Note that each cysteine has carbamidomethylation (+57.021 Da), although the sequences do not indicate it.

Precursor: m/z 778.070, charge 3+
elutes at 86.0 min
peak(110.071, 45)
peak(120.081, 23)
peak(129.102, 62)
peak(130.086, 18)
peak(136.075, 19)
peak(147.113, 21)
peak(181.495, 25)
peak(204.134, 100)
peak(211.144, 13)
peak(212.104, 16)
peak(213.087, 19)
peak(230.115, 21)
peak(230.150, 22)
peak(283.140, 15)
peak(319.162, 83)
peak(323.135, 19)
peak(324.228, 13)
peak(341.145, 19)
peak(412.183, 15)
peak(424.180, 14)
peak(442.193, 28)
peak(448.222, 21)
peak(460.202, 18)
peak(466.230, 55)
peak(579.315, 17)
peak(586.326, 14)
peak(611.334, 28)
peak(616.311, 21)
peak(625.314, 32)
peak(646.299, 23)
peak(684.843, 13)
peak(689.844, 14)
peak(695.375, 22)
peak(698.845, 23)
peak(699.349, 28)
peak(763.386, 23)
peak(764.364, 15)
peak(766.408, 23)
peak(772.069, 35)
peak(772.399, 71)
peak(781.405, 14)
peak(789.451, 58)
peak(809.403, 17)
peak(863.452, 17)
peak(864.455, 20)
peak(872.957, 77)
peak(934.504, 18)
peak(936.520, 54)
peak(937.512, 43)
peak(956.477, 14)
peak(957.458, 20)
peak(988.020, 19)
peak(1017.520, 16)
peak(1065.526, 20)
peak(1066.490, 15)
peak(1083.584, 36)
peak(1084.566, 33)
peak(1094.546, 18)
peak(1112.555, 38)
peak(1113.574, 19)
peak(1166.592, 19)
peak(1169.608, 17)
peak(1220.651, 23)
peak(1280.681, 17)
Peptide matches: {"ETQTKPEGQIHFFPIIFN[Deamidated]GK": 0.99}
Modifications: deamidation on N18 | Chemical formula: C109H162N26O31 | Explained intensity: 69% | Cleavages seen: 11 of 19 | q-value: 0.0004 | Protein: DUF3119 family protein (KIW84_041343, A0A9D4X9G4) | Organism: Pisum sativum | Measured neutral mass: 2331.188 Da
Peaks accounted for: 110.071 [imm H]; 120.081 [imm F]; 129.102 [y1-18]; 130.086 [y1-17]; 147.113 [y1]; 204.134 [y2]; 211.144 [internal PI]; 212.104 [internal TQ-18]; 213.087 [b2-18]; 230.115 [internal TQ]; 230.150 [internal TK]; 319.162 [y3]; 324.228 [internal PII]; 341.145 [b3-18]; 412.183 [internal PEGQ]; 442.193 [b4-18]; 448.222 [y4-18]; 460.202 [b4]; 466.230 [y4]; 579.315 [y5]; 586.326 [internal PIIFN[Deamidated]]; 616.311 [b11-18^2]; 625.314 [b11^2]; 689.844 [b12-18^2]; 698.845 [b12^2]; 699.349 [b12^2 13C]; 772.069 [prec-18^3]; 772.399 [prec-17^3]; 789.451 [y7]; 872.957 [y15^2]; 936.520 [y8]; 1083.584 [y9]; 1084.566 [a10]; 1094.546 [b10-18]; 1112.555 [b10]; 1220.651 [y10]

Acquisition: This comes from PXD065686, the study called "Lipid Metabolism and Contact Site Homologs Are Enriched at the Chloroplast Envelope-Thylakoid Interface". The biological source of the sample is Lathyrus oleraceus. Sample details: material: chloroplast membrane fraction; extract: sucrose gradient membrane fraction, in-gel tryptic digest. The proteins underwent trypsin digestion. Mass spectrometer used: Orbitrap Eclipse.